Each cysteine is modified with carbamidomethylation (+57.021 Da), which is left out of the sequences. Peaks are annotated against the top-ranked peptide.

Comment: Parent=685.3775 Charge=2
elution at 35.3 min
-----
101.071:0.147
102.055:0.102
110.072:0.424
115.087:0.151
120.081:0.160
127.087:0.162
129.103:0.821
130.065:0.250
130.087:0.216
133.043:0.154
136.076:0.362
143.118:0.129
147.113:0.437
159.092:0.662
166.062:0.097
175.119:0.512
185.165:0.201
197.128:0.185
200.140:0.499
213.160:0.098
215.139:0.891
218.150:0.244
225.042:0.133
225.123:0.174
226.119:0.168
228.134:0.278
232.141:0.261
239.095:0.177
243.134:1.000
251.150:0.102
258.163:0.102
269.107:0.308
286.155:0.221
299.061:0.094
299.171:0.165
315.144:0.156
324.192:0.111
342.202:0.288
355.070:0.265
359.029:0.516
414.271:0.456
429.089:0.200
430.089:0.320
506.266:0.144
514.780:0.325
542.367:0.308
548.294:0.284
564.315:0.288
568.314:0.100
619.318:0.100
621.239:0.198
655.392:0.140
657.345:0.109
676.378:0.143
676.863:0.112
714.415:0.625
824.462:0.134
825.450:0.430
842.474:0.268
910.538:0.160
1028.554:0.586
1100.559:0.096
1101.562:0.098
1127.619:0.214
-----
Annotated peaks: 147.113 is y1 +K, 218.150 is y2 +A, 414.271 is y4 +PV, 542.367 is y5 +K, 714.415 is y7 +GD, 842.474 is y8 +Q, 1028.554 is y9 +W, 514.780 is y9++, 1127.619 is y10 +V, 564.315 is y10++, 243.134 is b2 +EI, 342.202 is b3 +V, 129.103 is y1-H2O, 130.087 is y1-NH3, 200.140 is y2-H2O, 824.462 is y8-H2O, 825.450 is y8-NH3, 506.266 is y9-NH3++, 225.123 is b2-H2O, 324.192 is b3-H2O, 102.055 is a1, 215.139 is a2, 676.378 is parent-H2O++, 676.863 is parent-NH3++, 185.165 is int. IV-CO, 197.128 is int. PV, 213.160 is int. IV, 286.155 is int. VW, 315.144 is int. WQ, 101.071 is Imm-Q, 159.092 is Imm-W
Top candidate: EIVWQGDKPVAK (confident)
Modifications: none; Molecular formula: C63H100N16O18; Matched intensity: 61%; Neutral mass: 1368.740 Da

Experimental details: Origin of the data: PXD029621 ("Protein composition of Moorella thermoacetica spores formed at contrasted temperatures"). The specimen is from Moorella thermoacetica ATCC 39073. Sample conditions: strain: ATCC 39073; material: spores; treatment: sporulation at 55 °C; medium: meat liver agar; extract: total spore protein extract. Digestion: trypsin. Spectra from Exactive Plus, fragmentation method HCD.